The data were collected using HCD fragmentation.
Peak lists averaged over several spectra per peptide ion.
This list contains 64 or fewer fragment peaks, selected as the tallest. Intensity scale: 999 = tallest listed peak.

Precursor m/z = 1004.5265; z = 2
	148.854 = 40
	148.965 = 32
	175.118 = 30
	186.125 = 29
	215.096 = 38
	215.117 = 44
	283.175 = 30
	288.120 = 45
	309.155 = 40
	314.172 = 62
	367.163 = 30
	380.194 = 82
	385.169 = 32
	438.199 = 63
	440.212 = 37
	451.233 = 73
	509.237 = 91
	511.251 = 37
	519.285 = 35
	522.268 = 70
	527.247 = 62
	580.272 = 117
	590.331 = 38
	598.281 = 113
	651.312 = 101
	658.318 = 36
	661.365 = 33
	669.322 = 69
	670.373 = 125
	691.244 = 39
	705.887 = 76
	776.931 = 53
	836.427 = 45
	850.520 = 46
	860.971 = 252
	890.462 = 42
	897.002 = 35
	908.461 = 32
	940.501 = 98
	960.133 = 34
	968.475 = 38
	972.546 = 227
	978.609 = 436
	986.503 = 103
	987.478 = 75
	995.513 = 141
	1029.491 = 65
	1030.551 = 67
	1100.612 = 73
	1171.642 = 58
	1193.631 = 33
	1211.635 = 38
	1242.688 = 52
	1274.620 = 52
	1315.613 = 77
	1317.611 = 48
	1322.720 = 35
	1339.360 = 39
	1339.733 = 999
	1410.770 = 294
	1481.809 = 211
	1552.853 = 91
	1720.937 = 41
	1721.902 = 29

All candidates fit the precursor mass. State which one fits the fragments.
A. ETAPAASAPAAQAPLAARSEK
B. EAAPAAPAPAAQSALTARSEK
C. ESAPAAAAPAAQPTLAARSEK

Choice C, ESAPAAAAPAAQPTLAARSEK.

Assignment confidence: near certain
Peak labels: 288.120 is b3, 367.163 is b4-H2O, 385.169 is b4, 438.199 is b5-H2O, 509.237 is b6-H2O, 519.285 is y4, 527.247 is b6, 580.272 is b7-H2O, 590.331 is y5, 598.281 is b7, 651.312 is b8-H2O, 661.365 is y6, 669.322 is b8, 670.373 is y13++, 705.887 is y14++, 776.931 is y16++, 860.971 is y18++, 908.461 is b11, 972.546 is y9, 995.513 is prec-H2O++, 1100.612 is y10, 1171.642 is y11, 1242.688 is y12, 1322.720 is y13-NH3, 1339.733 is y13, 1410.770 is y14, 1481.809 is y15, 1552.853 is y16, 1720.937 is y18